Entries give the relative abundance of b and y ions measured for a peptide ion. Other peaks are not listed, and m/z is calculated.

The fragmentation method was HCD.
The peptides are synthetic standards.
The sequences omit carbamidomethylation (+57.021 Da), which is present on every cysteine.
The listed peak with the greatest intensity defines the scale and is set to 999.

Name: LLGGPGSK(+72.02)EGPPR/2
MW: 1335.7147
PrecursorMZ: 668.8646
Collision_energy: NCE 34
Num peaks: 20
175.119 124 y1
227.175 133 b2
272.172 57 y2
284.197 28 b3
341.218 29 b4
369.224 150 y3
426.246 298 y4
495.293 137 b6
498.759 672 y9^2
527.270 160 y10^2
555.289 166 y5
555.781 39 y11^2
612.323 36 y12^2
755.405 157 y6
842.437 137 y7
899.458 207 y8
996.511 354 y9
1053.532 146 y10
1110.554 999 y11
1223.638 62 y12

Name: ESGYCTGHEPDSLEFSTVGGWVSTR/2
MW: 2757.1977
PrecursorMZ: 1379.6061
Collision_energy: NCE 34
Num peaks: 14
175.119 260 y1
363.199 206 y3
462.267 102 y4
762.389 561 y7
763.386 98 y14^2
861.458 172 y8
892.325 549 b8
962.505 126 y9
1021.368 565 b9
1049.537 231 y10
1196.606 188 y11
1325.648 240 y12
1525.765 452 y14
1737.844 999 y16

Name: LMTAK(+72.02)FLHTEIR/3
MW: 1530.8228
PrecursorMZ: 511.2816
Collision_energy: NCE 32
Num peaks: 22
175.119 471 y1
209.126 5 y3^2
245.132 319 b2
288.203 859 y2
328.180 150 y5^2
346.180 68 b3
384.722 51 y6^2
417.246 217 y3
439.246 18 b7^2
458.256 121 y7^2
518.293 468 y4
558.314 617 y8^2
593.833 470 y9^2
644.356 999 y10^2
655.352 744 y5
679.363 5 b11^2
709.877 283 y11^2
768.436 531 y6
915.505 716 y7
1115.621 200 y8
1186.658 33 y9
1287.706 2 y10

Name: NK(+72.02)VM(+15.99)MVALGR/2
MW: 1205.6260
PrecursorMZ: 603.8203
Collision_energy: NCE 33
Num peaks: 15
175.119 455 y1
232.140 158 y2
315.166 999 b2
345.224 79 y3
396.193 43 b6^2
397.207 48 y7^2
414.235 193 b3
416.262 331 y4
431.712 44 b7^2
515.330 202 y5
561.270 52 b4
646.370 426 y6
793.406 687 y7
862.416 59 b7
892.474 578 y8

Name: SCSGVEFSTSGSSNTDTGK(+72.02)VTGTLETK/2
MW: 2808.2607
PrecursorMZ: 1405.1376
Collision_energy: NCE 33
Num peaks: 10
248.160 292 y2
377.203 194 y3
490.287 306 y4
591.335 134 y5
648.356 571 y6
749.404 999 y7
848.472 410 y8
1105.610 257 y10
1206.658 331 y11
1321.685 119 y12

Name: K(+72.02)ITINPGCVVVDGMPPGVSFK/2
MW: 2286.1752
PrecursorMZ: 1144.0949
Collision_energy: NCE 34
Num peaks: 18
147.113 36 y1
294.181 21 y2
314.207 200 b2
381.213 93 y3
415.255 282 b3
480.282 21 y4
528.339 40 b4
537.303 33 y5
567.287 22 y11^2
634.356 116 y6
642.382 22 b5
731.409 999 y7
862.449 35 y8
919.471 152 y9
1034.498 72 y10
1133.566 92 y11
1232.634 66 y12
1331.703 37 y13

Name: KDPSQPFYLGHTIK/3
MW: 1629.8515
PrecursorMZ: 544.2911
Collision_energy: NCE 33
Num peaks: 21
147.113 394 y1
244.129 169 b2
260.197 69 y2
278.640 45 b5^2
327.166 149 b6^2
334.708 53 y6^2
341.182 55 b3
361.245 137 y3
428.214 82 b4
498.303 64 y4
538.300 63 y9^2
555.325 525 y5
556.273 999 b5
653.325 116 b6
668.409 518 y6
694.372 70 y12^2
800.394 212 b7
831.472 846 y7
963.457 72 b8
978.541 187 y8
1075.594 369 y9

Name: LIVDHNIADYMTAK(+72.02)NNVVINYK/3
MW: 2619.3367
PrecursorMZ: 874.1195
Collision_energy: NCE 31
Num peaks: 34
147.113 708 y1
227.175 440 b2
310.176 481 y2
326.244 10 b3
424.219 983 y3
438.751 35 b8^2
482.267 124 y8^2
496.264 203 b9^2
537.303 575 y4
577.796 244 b10^2
578.330 147 b5
582.325 121 y9^2
636.372 736 y5
692.373 414 b6
693.840 29 b12^2
735.440 99 y6
805.457 315 b7
815.419 33 y13^2
849.483 259 y7
876.494 380 b8
943.459 76 b16^2
963.526 886 y8
991.521 999 b9
1099.070 15 b19^2
1154.584 520 b10
1163.642 359 y9
1197.592 16 y20^2
1234.679 145 y10
1285.625 355 b11
1335.727 212 y11
1386.672 92 b12
1457.709 61 b13
1466.767 46 y12
1984.980 16 b17

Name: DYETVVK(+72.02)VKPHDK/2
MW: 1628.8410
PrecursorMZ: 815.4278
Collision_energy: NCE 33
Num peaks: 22
147.113 101 y1
262.140 171 y2
279.098 529 b2
399.199 212 y3
408.140 273 b3
462.269 64 y7^2
496.251 999 y4
509.188 273 b4
511.803 78 y8^2
561.338 57 y9^2
608.256 148 b5
611.861 126 y10^2
624.346 335 y5
676.383 101 y11^2
707.325 120 b6
723.415 279 y6
742.375 35 b12^2
923.531 542 y7
1022.599 787 y8
1121.668 284 y9
1222.715 249 y10
1351.758 144 y11

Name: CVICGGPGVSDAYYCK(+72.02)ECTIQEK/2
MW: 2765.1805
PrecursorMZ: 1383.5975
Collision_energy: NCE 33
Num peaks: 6
147.113 323 y1
276.155 519 y2
404.214 999 y3
517.298 596 y4
618.346 485 y5
1779.756 448 y13

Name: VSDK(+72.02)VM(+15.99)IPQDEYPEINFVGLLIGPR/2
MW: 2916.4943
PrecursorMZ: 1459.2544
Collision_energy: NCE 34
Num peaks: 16
175.119 154 y1
272.172 104 y2
329.193 435 y3
442.277 131 y4
502.251 774 b4
555.361 250 y5
601.319 337 b5
725.467 323 y7
748.355 411 b6
861.439 132 b7
971.604 126 y9
1085.647 309 y10
1198.731 195 y11
1424.826 999 y13
1587.889 245 y14
1716.932 241 y15

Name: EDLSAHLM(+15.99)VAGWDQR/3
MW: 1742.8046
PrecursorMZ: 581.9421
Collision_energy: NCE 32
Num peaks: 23
175.119 438 y1
245.077 138 b2
302.646 72 y4^2
303.178 821 y2
418.204 166 y3
445.193 8 b4
542.261 17 b10^2
604.284 100 y4
614.798 101 y10^2
650.317 139 y11^2
653.289 52 b6
661.305 999 y5
663.811 15 b12^2
693.833 366 y12^2
732.342 463 y6
750.375 265 y13^2
785.354 12 b14^2
807.888 20 y14^2
831.411 276 y7
913.408 27 b8
978.446 24 y8
1012.477 32 b9
1091.530 42 y9

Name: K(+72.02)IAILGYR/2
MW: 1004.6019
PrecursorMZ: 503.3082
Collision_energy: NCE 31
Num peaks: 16
175.119 102 y1
314.207 189 b2
338.182 17 y2
346.708 2 y6^2
385.245 174 b3
395.204 111 y3
403.250 2 y7^2
416.252 4 b7^2
498.329 21 b4
508.288 197 y4
611.413 1 b5
621.372 185 y5
668.434 2 b6
692.409 999 y6
805.493 143 y7
831.497 2 b7

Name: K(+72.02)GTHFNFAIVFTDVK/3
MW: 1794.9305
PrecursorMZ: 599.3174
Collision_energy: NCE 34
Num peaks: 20
147.113 491 y1
180.100 66 b3^2
246.181 762 y2
258.145 239 b2
322.164 54 b5^2
361.208 225 y3
379.185 643 b6^2
452.719 440 b7^2
462.256 402 y4
488.238 121 b8^2
496.251 214 b4
609.324 957 y5
643.320 190 b5
708.393 999 y6
757.363 825 b6
821.477 522 y7
892.514 161 y8
904.431 561 b7
975.468 982 b8
1088.552 226 b9